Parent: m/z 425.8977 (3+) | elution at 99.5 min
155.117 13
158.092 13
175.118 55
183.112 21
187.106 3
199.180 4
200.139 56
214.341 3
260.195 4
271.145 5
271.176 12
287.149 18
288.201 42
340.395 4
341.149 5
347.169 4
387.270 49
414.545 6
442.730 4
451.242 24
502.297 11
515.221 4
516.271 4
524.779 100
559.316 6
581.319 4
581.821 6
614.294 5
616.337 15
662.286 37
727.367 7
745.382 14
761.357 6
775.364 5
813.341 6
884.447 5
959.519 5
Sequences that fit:
* NLFREGGDVIR (99%)
Modified residues: none
Chemical formula: C55H90N18O17
Intensity explained: 73%
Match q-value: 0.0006
Fragment annotation:
155.117 13 none
158.092 13 y1-NH3
175.118 55 y1
183.112 21 none
187.106 3 none
199.180 4 none
200.139 56 a2
214.341 3 none
260.195 4 none
271.145 5 none
271.176 12 y2-NH3
287.149 18 none
288.201 42 y2
340.395 4 none
341.149 5 none
347.169 4 none
387.270 49 y3
414.545 6 none
442.730 4 y8-NH3^2
451.242 24 y8^2
502.297 11 y4
515.221 4 none
516.271 4 y9-NH3^2
524.779 100 y9^2
559.316 6 y5
581.319 4 y10^2
581.821 6 y10^2+i
614.294 5 none
616.337 15 y6
662.286 37 none
727.367 7 y7-H2O
745.382 14 y7
761.357 6 none
775.364 5 none
813.341 6 none
884.447 5 y8-NH3
959.519 5 none

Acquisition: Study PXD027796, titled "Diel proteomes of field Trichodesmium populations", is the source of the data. Sample conditions: organism: Trichodesmium; material: colonies of mixed morphology; setting: open ocean surface, subtropical Atlantic; extract: SDS protein extract, tryptic digest. Protease: trypsin. The spectra were recorded on Q Exactive HF.